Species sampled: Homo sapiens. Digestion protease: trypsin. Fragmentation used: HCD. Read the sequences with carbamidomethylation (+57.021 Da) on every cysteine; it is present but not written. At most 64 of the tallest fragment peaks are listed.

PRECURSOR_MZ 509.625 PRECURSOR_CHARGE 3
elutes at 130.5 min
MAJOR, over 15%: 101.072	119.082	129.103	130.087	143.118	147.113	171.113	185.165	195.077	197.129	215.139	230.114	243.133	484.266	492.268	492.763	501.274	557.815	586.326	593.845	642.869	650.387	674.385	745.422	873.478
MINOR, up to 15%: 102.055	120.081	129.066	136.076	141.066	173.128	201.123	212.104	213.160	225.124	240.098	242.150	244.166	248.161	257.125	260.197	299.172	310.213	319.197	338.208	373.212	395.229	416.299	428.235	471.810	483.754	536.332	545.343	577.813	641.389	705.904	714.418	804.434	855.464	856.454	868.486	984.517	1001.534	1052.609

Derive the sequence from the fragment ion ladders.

The precursor at m/z 509.625, charge 3+, has a neutral mass of 1525.853 Da.

Reading the y ions from the C-terminus, with water plus a proton (19.018) as the start:
y1 147.113: +128.095 = K
y2 260.197: +113.084 = L/I
y3 416.299: +156.102 = R
y4 545.343: +129.044 = E
y5 674.385: +129.042 = E
y6 745.422: +71.037 = A
y7 873.478: +128.056 = Q
y8 1001.534: +128.056 = Q
Final y -> MH+: 525.33 = a stretch of undetermined residues

Sequence with mass gaps: [525.33 Da]QQAEERLK. L stands for leucine or isoleucine, which have the same mass.

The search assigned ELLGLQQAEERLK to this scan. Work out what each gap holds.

Gap 525.33 -> ELLGL (525.316)
The whole peptide comes to 1525.846 Da, against 1525.853 measured.

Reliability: confident
Fragment matches: 147.11 y1, 260.20 y2, 416.30 y3, 545.34 y4, 674.39 y5, 745.42 y6, 373.21 y6^2, 873.48 y7, 1001.53 y8, 501.27 y8^2, 557.82 y9^2, 586.33 y10^2, 642.87 y11^2, 243.13 b2, 129.10 y1-H2O, 130.09 y1-NH3, 855.46 y7-H2O, 856.45 y7-NH3, 428.24 y7-H2O^2, 984.52 y8-NH3, 492.27 y8-H2O^2, 492.76 y8-NH3^2, 577.81 y10-NH3^2, 225.12 b2-H2O, 338.21 b3-H2O, 395.23 b4-H2O, 102.06 a1, 215.14 a2, 143.12 internal LG-CO, 171.11 internal LG, 242.15 internal LQ, 257.13 internal QQ, 299.17 internal GLQ, 101.07 immonium Q